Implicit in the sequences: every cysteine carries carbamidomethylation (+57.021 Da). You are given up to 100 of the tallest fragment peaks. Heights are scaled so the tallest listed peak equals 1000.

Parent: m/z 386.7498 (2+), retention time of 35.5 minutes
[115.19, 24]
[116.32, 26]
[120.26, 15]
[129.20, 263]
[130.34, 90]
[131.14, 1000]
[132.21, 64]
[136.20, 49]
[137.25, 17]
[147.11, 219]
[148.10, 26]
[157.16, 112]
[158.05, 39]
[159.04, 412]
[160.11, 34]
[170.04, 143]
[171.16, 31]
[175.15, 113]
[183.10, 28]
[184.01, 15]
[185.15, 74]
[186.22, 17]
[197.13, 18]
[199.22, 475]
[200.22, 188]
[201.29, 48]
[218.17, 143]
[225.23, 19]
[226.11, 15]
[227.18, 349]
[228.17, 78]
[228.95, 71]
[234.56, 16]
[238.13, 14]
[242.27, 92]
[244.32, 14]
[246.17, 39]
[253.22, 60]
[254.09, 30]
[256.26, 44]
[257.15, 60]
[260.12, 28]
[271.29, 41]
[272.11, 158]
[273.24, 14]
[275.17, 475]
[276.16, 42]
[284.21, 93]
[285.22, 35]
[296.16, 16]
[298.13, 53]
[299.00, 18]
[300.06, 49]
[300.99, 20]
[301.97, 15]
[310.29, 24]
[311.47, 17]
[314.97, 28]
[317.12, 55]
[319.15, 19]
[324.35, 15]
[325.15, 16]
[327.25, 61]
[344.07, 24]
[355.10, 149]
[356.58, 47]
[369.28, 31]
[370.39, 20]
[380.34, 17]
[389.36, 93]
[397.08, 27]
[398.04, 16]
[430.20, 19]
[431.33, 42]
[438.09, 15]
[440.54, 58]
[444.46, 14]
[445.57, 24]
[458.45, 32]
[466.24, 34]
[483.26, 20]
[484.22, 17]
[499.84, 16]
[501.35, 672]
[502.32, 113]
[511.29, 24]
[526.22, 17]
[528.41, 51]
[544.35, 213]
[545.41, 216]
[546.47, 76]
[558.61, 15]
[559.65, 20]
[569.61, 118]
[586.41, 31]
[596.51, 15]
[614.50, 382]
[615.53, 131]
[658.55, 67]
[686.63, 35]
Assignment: SAILLGAK (75%); else SALLLGAK (20%)
Peak identities, taking the likeliest candidate: 131.14 [a2] | 147.11 [y1] | 159.04 [b2] | 218.17 [y2] | 257.15 [y3-H2O] | 272.11 [b3] | 275.17 [y3] | 501.35 [y5] | 502.32 [y5 13C] | 614.50 [y6] | 615.53 [y6 13C]

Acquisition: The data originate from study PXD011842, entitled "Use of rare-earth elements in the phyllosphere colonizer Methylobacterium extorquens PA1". Organism(s): Methylorubrum extorquens PA1. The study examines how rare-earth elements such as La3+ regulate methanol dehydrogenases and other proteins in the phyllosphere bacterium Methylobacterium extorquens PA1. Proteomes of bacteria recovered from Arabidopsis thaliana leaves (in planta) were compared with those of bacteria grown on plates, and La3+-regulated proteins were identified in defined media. Sample details: strain: PA1; material: bacterial cells. Peptides were produced with trypsin as the protease. Acquired on Orbitrap Fusion with HCD. The fragment scans are low resolution (about ±0.5 m/z).